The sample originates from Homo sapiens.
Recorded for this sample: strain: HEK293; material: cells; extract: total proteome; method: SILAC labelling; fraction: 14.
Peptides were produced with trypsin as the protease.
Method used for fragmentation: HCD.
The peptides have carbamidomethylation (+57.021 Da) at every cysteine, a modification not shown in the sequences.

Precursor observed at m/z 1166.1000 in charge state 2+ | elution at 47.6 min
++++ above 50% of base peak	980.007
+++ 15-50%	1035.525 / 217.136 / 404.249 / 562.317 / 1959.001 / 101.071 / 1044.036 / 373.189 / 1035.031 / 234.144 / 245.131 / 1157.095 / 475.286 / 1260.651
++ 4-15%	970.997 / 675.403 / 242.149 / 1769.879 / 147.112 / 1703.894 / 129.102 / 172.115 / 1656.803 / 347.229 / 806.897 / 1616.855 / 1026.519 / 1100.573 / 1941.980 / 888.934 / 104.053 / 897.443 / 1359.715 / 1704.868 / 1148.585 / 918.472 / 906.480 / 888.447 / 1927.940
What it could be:
1. MIQPSASGSLVGRENELSAGLSK (0.99)
Modifications: none
Error: -2.0 ppm
Backbone bonds with an ion: 14 of 22
Protein: Geminin (GMNN, O75496)
Organism: Homo sapiens
Measured neutral mass: 2330.185 Da
Order taken from the database: P4-A6, G8-L10, G12-E16
Marked peaks:
101.07 → imm Q
104.05 → imm M
129.10 → y1-H2O
147.11 → y1
217.14 → a2
234.14 → y2
242.15 → IQ internal
245.13 → b2
347.23 → y3
373.19 → b3
404.25 → y4
475.29 → y5
562.32 → y6
675.40 → y7
971.00 → y20-H2O²⁺
980.01 → y20²⁺
1035.03 → y21-H2O²⁺
1035.53 → y21-NH3²⁺
1044.04 → y21²⁺
1100.57 → y22²⁺
1157.10 → precursor-H2O²⁺
1260.65 → y12
1359.72 → y13
1616.86 → y16
1656.80 → b16
1703.89 → y17
1769.88 → b17
1927.94 → b19
1941.98 → y20-NH3
1959.00 → y20